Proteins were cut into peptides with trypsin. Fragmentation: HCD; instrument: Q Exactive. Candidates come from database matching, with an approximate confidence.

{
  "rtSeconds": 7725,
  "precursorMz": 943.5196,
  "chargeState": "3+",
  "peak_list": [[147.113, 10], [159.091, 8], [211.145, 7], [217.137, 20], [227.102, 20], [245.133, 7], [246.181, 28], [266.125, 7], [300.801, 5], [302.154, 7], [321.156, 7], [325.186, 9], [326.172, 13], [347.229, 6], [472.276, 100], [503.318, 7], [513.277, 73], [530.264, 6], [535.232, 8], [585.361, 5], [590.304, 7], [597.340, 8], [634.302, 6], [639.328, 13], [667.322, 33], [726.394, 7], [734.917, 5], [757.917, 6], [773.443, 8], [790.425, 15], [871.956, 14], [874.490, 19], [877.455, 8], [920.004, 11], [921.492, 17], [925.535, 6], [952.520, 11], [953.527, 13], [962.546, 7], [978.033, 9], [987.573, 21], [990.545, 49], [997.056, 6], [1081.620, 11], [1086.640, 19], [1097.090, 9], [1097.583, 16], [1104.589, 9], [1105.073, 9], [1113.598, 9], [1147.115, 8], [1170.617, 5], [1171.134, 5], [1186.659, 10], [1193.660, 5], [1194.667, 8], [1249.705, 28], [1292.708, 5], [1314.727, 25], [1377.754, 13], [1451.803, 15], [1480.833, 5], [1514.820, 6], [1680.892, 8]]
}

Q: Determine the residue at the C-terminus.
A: Lysine, written K.

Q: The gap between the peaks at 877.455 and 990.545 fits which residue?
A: Gap of 113.090 observed, consistent with residue mass 113.084 for leucine or isoleucine (L/I).

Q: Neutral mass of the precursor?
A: 2827.537 Da, i.e. (m/z − 1.00728) × 3.

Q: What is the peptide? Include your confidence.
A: MIGLDHPLIPVQHQYVITSTIPEVK
Chance of being right: 0.99

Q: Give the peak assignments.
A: y1 (147.113); y2 (246.181); y4 (472.276); y5 (585.361); y7 (773.443); y8 (874.490); y9 (987.573); y10 (1086.640); y11 (1249.705); y12 (1377.754); y13 (1514.820); y13 2+ (757.917); y16 2+ (920.004); y19 2+ (1081.620); y23 2+ (1292.708); b2 (245.133); b3 (302.154); b5 (530.264); b6 (667.322); b8 (877.455); b9 (990.545); b11 (1186.659); b12 (1314.727); b13 2+ (726.394); b14 2+ (790.425); b15 2+ (871.956); b16 2+ (921.492); b17 2+ (978.033); b20-H2O 2+ (1113.598); b21-NH3 2+ (1170.617); a2 (217.137); a6 (639.328); a9 (962.546); PL internal (211.145); PE internal (227.102); QH internal (266.125); PVQ internal (325.186); PEV internal (326.172); PVQHQ internal (590.304)
Probably mixed in: GSGFWVAESGGQIVGTVGALPVKDPPSGR [z=3] - y5 (513.277); b5 (535.232); b6 (634.302); y9 (952.520); y12 (1193.660)